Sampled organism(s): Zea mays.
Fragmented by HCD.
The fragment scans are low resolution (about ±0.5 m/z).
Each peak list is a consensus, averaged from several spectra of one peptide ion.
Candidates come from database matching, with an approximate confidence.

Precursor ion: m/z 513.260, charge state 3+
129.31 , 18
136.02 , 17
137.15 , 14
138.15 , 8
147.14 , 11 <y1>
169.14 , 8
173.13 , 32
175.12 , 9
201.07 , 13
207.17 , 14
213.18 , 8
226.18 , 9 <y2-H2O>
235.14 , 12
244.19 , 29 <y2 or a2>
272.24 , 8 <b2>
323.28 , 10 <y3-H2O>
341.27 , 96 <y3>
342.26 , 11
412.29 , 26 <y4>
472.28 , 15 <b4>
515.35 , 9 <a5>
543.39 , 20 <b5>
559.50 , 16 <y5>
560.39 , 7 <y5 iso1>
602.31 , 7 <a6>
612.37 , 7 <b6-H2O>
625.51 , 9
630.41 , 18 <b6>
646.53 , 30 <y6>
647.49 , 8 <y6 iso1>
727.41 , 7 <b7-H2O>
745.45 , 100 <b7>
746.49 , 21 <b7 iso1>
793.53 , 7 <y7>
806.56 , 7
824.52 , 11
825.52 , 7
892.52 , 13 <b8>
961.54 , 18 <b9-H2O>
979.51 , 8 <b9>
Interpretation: DRISASDFSFAPPK (confidence 99%)
PTMs: none; Elemental formula: C69H104N18O22; Intensity explained: 72%; Backbone bonds with an ion: 10 of 13; Residues whose order the peaks leave open: D1-R2, I3-S4